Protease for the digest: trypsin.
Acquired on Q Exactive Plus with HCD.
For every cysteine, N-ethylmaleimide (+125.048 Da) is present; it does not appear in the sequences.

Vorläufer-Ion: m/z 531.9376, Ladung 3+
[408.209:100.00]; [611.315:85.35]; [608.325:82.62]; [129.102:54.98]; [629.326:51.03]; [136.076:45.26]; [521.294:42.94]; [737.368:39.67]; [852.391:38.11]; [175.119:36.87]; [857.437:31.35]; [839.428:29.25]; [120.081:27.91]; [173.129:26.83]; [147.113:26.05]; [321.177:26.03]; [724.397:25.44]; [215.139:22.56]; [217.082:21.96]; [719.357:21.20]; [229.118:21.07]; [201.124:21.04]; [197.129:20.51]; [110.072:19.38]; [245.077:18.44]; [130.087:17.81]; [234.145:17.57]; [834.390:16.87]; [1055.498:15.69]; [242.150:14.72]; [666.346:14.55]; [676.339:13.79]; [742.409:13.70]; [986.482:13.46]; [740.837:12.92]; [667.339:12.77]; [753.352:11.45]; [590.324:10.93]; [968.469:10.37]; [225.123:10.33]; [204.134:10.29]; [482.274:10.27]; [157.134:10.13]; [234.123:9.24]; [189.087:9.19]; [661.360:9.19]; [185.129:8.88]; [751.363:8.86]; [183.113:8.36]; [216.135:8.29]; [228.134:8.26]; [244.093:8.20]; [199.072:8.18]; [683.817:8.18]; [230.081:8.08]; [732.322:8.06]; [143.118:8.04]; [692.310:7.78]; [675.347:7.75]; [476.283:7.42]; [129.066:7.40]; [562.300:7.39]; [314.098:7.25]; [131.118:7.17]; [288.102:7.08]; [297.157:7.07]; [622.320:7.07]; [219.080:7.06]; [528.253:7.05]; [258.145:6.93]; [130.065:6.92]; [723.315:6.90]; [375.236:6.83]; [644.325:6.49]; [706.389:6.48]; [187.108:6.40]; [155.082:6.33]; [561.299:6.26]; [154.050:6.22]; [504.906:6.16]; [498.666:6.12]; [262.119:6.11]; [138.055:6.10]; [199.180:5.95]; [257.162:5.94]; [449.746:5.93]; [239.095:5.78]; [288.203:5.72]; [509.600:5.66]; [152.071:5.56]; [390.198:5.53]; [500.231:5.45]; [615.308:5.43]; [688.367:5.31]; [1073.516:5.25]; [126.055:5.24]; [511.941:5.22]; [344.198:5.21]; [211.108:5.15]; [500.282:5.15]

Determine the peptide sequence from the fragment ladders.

The precursor ion (m/z 531.9376, charge 3+) has a neutral mass of 1592.791 Da.

Reading from the C-terminal end, the y series starts at water plus a proton (19.018):
y1 147.113: +128.095 = K
y2 234.145: +87.032 = S
y3 321.177: +87.032 = S
y4 408.209: +87.032 = S
y5 521.294: +113.085 = L/I
y6 608.325: +87.031 = S
y7 737.368: +129.043 = E
y8 852.391: +115.023 = D
Last y ion to whole peptide (MH+): 741.41 = unidentified residues

b ions, from the N-terminus, starting at a proton (1.007):
b? 500.282: +499.275 = unidentified residues
b? 629.326: +129.044 = E
b? 742.409: +113.083 = L/I
b? 857.437: +115.028 = D
b? 986.482: +129.045 = E
b? 1073.516: +87.034 = S

Reading, N- to C-terminus: [499.275 Da]ELDESLSSSK (unresolved stretches are given as masses). I and L are not distinguished.

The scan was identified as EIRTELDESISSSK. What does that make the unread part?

Gap 499.275 -> EIRT (499.275)
The whole peptide comes to 1592.789 Da, against 1592.791 measured.

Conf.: secure
Peaks accounted for:
147.113	y1 +K
234.145	y2 +S
321.177	y3 +S
408.209	y4 +S
521.294	y5 +I
608.325	y6 +S
737.368	y7 +E
852.391	y8 +D
676.339	y12++
500.282	b4
629.326	b5 +E
742.409	b6 +L
857.437	b7 +D
986.482	b8 +E
1073.516	b9 +S
129.102	y1-H2O
130.087	y1-NH3
216.135	y2-H2O
390.198	y4-H2O
719.357	y7-H2O
834.390	y8-H2O
667.339	y12-H2O++
225.123	b2-H2O
482.274	b4-H2O
611.315	b5-H2O
724.397	b6-H2O
839.428	b7-H2O
968.469	b8-H2O
1055.498	b9-H2O
528.253	b9-H2O++
215.139	a2
173.129	int(SI-CO)
183.113	int(SI-H2O)
189.087	int(ES-CO)
199.072	int(ES-H2O)
201.124	int(SI)
217.082	int(ES)
229.118	int(LD)
245.077	int(DE)